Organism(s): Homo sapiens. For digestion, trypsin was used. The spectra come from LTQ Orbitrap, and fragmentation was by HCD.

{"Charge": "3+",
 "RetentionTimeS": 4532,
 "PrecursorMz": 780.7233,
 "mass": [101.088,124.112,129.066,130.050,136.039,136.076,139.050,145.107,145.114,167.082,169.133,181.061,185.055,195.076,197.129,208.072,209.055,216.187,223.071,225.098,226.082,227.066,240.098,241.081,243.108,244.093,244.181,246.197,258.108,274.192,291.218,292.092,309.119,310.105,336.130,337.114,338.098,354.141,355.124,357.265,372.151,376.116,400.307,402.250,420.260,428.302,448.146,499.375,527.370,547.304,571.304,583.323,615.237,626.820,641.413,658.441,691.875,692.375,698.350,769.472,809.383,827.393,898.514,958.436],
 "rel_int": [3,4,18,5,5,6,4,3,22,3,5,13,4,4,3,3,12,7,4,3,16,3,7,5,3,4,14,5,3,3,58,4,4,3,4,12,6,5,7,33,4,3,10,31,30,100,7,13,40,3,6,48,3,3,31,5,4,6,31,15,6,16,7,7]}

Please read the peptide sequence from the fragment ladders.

The precursor ion at m/z 780.7233 carries charge 3+, so its neutral mass is 2339.148 Da.

y ladder, starting at 19.018 for water plus a proton, read from the C-terminus:
y1 291.218: +272.200 = K(+144.10)
y2 420.260: +129.042 = E
y3 583.323: +163.063 = Y
y4 698.350: +115.027 = D
y5 827.393: +129.043 = E
y6 958.436: +131.043 = M
Step from the final y ion to the whole peptide (MH+): 1381.72 = a gap that this step does not resolve

b series from the N-terminal end, starting value H+ (1.007):
b1 244.181: +243.174 = V with the terminal +144.10
b2 357.265: +113.084 = L/I
b3 428.302: +71.037 = A
b4 527.370: +99.068 = V
b5 641.413: +114.043 = N
b6 769.472: +128.059 = Q
b7 898.514: +129.042 = E

From b 898.514, y 958.436 and the neutral mass: 484.21 = a gap that this step does not resolve

These singly charged ions give only part of the sequence: [+144.1021]-VLAVNQE(484.21 Da)MEDYEK[+144.1021]. Leu and Ile weigh the same, so both are written L.

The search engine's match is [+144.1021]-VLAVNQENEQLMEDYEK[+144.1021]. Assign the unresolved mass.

NEQL weighs 484.228, for the gap of 484.21.
Total: 2339.156 Da calculated, 2339.148 Da from the precursor.

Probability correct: 99%
Fragment matches:
| m/z | ion |
|---|---|
| 136.076 | Y immonium |
| 216.187 | a1 |
| 226.082 | int. EN-H2O |
| 240.098 | int. QE-H2O |
| 243.108 | int. NQ |
| 244.093 | int. EN |
| 244.181 | b1 |
| 258.108 | int. QE |
| 274.192 | y1-NH3 |
| 291.218 | y1 |
| 354.141 | int. NQE-H2O |
| 357.265 | b2 |
| 372.151 | int. NQE |
| 376.116 | int. MED |
| 400.307 | a3 |
| 402.250 | y2-H2O |
| 420.260 | y2 |
| 428.302 | b3 |
| 499.375 | a4 |
| 527.370 | b4 |
| 583.323 | y3 |
| 641.413 | b5 |
| 698.350 | y4 |
| 769.472 | b6 |
| 809.383 | y5-H2O |
| 827.393 | y5 |
| 898.514 | b7 |
| 958.436 | y6 |